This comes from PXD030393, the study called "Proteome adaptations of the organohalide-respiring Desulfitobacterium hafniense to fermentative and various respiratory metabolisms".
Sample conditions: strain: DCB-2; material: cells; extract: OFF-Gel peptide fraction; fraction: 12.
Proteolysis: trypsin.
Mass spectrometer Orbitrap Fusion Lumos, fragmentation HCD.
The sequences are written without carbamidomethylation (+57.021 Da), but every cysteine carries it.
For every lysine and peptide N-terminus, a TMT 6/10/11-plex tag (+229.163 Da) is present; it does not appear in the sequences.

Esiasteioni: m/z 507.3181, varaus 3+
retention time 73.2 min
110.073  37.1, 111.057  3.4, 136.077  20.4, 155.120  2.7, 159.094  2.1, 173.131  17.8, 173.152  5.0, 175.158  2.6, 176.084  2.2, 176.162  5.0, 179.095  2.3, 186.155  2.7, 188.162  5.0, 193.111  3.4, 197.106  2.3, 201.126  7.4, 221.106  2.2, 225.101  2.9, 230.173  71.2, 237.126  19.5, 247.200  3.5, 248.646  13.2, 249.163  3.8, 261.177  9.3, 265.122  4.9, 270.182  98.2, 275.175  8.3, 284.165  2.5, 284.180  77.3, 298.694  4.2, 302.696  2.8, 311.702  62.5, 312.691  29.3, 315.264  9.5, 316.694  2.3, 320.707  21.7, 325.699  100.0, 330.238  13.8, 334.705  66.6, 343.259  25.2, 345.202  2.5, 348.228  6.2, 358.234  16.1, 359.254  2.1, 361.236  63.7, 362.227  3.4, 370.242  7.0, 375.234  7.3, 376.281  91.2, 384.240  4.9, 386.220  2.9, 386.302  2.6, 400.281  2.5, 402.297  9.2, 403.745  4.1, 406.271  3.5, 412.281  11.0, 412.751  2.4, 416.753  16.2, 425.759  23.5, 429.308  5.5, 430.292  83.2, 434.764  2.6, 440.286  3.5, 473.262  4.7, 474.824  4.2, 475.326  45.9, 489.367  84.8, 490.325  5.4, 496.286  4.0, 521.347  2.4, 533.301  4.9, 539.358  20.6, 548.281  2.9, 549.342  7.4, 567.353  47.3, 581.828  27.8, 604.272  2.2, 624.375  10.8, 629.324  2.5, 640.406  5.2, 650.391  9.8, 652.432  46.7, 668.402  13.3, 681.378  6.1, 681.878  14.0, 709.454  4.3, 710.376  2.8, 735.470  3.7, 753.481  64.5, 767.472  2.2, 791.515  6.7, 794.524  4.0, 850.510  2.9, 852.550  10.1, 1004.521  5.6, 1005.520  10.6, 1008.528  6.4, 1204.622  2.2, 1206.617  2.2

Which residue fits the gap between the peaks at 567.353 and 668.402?
The difference is 101.049, which corresponds to threonine (T), residue mass 101.048.

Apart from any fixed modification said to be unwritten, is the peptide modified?
No, nothing to report.

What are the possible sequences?
LSHTVTYLK
How sure: firm

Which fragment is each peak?
376.281 y1+ | 489.367 y2+ | 652.432 y3+ | 753.481 y4+ | 852.550 y5+ | 343.259 b1+ | 430.292 b2+ | 567.353 b3+ | 284.180 b3++ | 668.402 b4+ | 334.705 b4++ | 767.472 b5+ | 384.240 b5++ | 434.764 b6++ | 359.254 y1-NH3+ | 735.470 y4-H2O+ | 412.281 b2-H2O+ | 549.342 b3-H2O+ | 275.175 b3-H2O++ | 650.391 b4-H2O+ | 325.699 b4-H2O++ | 375.234 b5-H2O++ | 850.510 b6-H2O+ | 425.759 b6-H2O++ | 315.264 a1+ | 402.297 a2+ | 539.358 a3+ | 640.406 a4+ | 173.131 internal TV-CO | 197.106 internal SH-CO | 201.126 internal TV | 225.101 internal SH | 237.126 internal TY-CO | 265.122 internal TY | 110.073 imm. H | 136.077 imm. Y | 230.173 intact tag

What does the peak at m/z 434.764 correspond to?
The annotation at m/z 434.764 is b6++, which stands for the first 6 residues (LSHTVT), charge 2+.

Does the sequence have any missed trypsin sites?
No.

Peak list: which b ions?
b1, b2, b3, b4, b5 and b6.

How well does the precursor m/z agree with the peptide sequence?
The calculated m/z is 507.3131, so the error is +9.8 ppm.